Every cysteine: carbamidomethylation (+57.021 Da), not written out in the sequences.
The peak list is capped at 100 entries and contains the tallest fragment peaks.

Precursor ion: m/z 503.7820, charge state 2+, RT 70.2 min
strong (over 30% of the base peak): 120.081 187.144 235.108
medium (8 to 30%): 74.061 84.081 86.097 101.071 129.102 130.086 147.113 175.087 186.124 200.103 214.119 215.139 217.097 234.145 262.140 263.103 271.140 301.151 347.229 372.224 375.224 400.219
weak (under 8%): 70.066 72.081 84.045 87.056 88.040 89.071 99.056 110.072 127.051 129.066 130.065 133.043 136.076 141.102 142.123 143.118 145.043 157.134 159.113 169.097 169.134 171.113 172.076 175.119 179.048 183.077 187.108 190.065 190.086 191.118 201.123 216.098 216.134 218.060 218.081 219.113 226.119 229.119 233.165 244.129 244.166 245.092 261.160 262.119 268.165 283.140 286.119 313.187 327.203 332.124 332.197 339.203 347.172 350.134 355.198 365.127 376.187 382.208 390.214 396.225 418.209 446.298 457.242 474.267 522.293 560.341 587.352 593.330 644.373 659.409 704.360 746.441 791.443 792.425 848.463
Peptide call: TIAQAFLDK, almost certain
Modified residues: none
Formula: C46H75N11O14
Precursor mass error: -0.0 ppm
Intensity explained: 44%
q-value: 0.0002
Species: Staphylococcus aureus
Precursor neutral mass: 1005.549 Da
Order not shown by the fragments: T1-I2, A3-Q4
Peaks accounted for:
- a1, 74.061
- imm. Q-NH3, 84.045
- imm. K-NH3, 84.081
- imm. L/I, 86.097
- imm. D, 88.040
- imm. Q, 101.071
- imm. F, 120.081
- y1-H2O, 129.102
- y1-NH3, 130.086
- y1, 147.113
- a2, 187.144
- b2, 215.139
- y2-H2O, 244.129
- y2, 262.140
- b3-H2O, 268.165
- int. AQA, 271.140
- int. IAQ, 313.187
- int. AFL, 332.197
- int. QAF, 347.172
- y3, 375.224
- int. FLD, 376.187
- b4-H2O, 396.225
- int. AQAF, 418.209
- y4, 522.293
- y5, 593.330
- y6-NH3, 704.360
- y7, 792.425
Probable second peptide in the scan: DFSVNVISK [z=2] - y2 234.145, b2 263.103, y3 347.229, b3 350.134, y4 446.298, y5 560.341, y6 659.409, y7 746.441

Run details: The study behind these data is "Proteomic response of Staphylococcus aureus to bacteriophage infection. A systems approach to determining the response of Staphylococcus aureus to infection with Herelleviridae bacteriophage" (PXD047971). Species of origin: Staphylococcus aureus. The study asks how a phage-resistant clinical Staphylococcus aureus strain of sequence type 239 responds to infection with a Herelleviridae phage. Exponential cultures were either infected with phage vB_SauM-515A1 at MOI 10 or left uninfected for 30 min, in three biological replicates, and analysed by proteomics alongside transcriptomics. Experimental condition: strain: SA191REV (sequence type 239); material: cells; medium: LB. Enzymatic digestion was performed using trypsin. Instrument = Q Exactive HF.